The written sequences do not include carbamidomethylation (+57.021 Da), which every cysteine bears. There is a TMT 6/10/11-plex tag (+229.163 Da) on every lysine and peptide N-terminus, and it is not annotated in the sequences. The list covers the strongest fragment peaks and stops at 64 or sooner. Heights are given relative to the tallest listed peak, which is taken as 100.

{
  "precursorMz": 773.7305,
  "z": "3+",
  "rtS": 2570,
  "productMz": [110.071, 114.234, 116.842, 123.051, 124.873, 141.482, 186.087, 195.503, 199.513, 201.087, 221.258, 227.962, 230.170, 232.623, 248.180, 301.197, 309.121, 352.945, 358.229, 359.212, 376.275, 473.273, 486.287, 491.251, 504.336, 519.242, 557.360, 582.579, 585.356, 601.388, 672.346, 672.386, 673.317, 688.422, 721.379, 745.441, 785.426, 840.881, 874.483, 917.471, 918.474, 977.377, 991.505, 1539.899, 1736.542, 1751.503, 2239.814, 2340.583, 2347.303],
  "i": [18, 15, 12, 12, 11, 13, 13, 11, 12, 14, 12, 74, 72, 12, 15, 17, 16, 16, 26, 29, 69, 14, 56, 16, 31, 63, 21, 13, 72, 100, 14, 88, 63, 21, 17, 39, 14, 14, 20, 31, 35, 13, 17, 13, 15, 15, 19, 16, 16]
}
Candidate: QGAVSMNGQNGTAEGSPQK (very high, 99%)
Modifications: only the fixed ones
Chemical formula: C89[13C]8H161N27[15N]2O34S
Calculated mass: 2318.1691 Da
Precursor error: +0.3 ppm
Matched intensity: 53%
Backbone bonds with an ion: 11 of 18
Species: Drosophila melanogaster
Order taken from the database: G2-A3, M6-N7, G8-A13
Ion assignments: internal GQ = 186.087, internal AE = 201.087, intact tag = 230.170, y3 2+ = 301.197, b1 = 358.229, y1 = 376.275, b3 = 486.287, y2 = 504.336, a4 = 557.360, b4 = 585.356, y3 = 601.388, b5 = 672.386, y4 = 688.422, y5 = 745.441, y6 = 874.483, b7 = 917.471, b7 M+1 = 918.474

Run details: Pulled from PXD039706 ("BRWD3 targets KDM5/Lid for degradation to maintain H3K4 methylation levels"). Organism of origin: Drosophila melanogaster. Sample conditions: material: embryos; time: 18-24 h after egg laying; extract: anti-HA immunoprecipitation; mixed conditions: BRWD3-HA IP and Oregon-R control IP, 3 replicates each. Digestion: trypsin. MS/MS on Orbitrap Fusion, fragmentation by HCD.